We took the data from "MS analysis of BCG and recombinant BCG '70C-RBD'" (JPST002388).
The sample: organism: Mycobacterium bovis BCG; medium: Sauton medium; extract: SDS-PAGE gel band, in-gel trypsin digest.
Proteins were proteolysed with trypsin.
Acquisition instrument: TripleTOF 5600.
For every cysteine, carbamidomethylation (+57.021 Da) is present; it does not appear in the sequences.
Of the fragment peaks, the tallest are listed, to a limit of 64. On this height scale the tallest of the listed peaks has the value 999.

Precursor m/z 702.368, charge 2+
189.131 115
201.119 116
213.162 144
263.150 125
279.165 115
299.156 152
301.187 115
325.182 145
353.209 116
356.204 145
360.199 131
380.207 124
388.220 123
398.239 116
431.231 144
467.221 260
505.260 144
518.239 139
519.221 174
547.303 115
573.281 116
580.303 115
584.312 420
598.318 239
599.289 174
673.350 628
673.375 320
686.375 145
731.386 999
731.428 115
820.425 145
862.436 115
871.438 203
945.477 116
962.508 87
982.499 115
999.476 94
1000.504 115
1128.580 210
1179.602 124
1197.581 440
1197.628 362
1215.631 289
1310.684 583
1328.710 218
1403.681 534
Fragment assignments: 505.260 y6; 673.350 y8; 820.425 y9; 213.162 b2; 398.239 b4; 584.312 b5; 731.386 b6; 1000.504 b9; 1128.580 b11; 1215.631 b12; 1328.710 b13; 982.499 b9-18; 1197.628 b12-18; 1310.684 b13-18; 201.119 int SI
Best candidate: IVGQWFPATGASIG, 99%
Molecular formula: C66H98N16O18; Calculated mass: 1402.7245 Da; Matched intensity: 47%; Bond coverage: 9 of 13